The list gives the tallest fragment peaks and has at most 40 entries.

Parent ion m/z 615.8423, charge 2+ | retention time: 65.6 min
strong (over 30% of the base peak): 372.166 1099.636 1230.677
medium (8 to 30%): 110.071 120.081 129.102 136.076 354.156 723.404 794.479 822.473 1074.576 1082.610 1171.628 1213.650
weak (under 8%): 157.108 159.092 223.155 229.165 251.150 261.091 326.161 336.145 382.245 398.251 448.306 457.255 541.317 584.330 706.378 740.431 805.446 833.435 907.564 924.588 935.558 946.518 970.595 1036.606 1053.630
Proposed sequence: RQLWRVLEM (confidence 99%)
Modified residues: none
Chemical formula: C55H91N17O13S
Theoretical neutral mass: 1229.6703 Da
Matched intensity: 38%
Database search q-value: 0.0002
Organism: Homo sapiens
Precursor neutral mass: 1229.670 Da
Order not fixed by the main ion series: V6-E8
Fragment matches: 833.435 y6, 946.518 y7, 1074.576 y8, 398.251 b3, 584.330 b4, 740.431 b5, 541.317 b8++, 261.091 y2-H2O, 723.404 b5-NH3, 822.473 b6-NH3, 935.558 b7-NH3, 1230.677 parent, 159.092 imm(W)

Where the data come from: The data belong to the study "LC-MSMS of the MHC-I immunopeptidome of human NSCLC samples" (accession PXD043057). Material from Homo sapiens was analysed. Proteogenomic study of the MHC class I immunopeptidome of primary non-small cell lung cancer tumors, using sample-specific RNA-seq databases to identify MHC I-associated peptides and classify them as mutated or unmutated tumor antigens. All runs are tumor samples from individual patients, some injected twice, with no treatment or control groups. The sample: material: lung tumor tissue; clinical group: non-small cell lung carcinoma; extract: MHC class I immunoprecipitation (W6/32), eluted peptides. The workflow contained no protease digestion step. Acquisition instrument: orbitrap.